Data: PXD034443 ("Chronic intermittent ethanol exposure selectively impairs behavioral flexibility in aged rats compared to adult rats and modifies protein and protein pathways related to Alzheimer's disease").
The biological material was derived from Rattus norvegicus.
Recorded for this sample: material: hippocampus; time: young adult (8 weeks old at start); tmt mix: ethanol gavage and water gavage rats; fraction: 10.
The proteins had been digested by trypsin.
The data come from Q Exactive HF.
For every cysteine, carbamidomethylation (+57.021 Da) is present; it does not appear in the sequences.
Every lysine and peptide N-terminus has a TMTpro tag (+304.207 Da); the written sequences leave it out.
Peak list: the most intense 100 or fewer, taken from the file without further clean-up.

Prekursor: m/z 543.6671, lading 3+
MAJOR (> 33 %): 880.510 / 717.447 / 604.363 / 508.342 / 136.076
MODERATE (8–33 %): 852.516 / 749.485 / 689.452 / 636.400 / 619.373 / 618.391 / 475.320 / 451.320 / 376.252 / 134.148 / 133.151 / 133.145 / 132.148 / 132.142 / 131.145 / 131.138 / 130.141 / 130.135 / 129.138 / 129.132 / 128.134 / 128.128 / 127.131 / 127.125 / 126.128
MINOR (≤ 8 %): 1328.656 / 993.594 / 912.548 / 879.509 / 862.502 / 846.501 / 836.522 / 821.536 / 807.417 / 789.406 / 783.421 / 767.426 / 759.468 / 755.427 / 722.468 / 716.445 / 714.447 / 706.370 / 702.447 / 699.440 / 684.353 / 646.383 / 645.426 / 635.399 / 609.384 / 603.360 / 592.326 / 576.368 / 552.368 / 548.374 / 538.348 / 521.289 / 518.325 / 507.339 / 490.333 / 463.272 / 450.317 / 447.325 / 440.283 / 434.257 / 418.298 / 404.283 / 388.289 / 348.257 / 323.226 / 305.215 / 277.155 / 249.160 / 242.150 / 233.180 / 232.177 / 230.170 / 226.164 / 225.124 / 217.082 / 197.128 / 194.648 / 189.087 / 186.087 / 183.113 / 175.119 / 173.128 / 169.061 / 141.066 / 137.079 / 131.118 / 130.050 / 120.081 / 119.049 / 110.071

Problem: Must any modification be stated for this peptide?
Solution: Negative.

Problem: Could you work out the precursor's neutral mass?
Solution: 1627.979 Da, the result of (m/z minus 1.00728) times 3.

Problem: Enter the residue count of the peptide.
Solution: Number of residues: 9.

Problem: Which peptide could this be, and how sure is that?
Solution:
1. AVELYIQGK: firm, 99%

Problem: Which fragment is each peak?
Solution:
126.13 reporter ion
127.13 reporter ion
127.13 reporter ion
128.13 reporter ion
128.13 reporter ion
129.13 reporter ion
129.14 reporter ion
130.14 reporter ion
130.14 reporter ion
131.14 reporter ion
131.15 reporter ion
132.14 reporter ion
132.15 reporter ion
133.15 reporter ion
133.15 reporter ion
134.15 reporter ion
136.08 Y immonium
137.08 Y immonium iso1
186.09 internal QG
226.16 y1^2
242.15 internal IQ
249.16 internal LY-CO
277.16 internal LY
305.22 cleaved tag
348.26 a1
376.25 b1
447.33 a2
451.32 y1
475.32 b2
490.33 y2-H2O
508.34 y2
576.37 a3
604.36 b3
618.39 y3-H2O
619.37 y3-NH3
636.40 y3
689.45 a4
699.44 b4-H2O
717.45 b4
749.49 y4
852.52 a5
862.50 b5-H2O
880.51 b5
912.55 y5
993.59 b6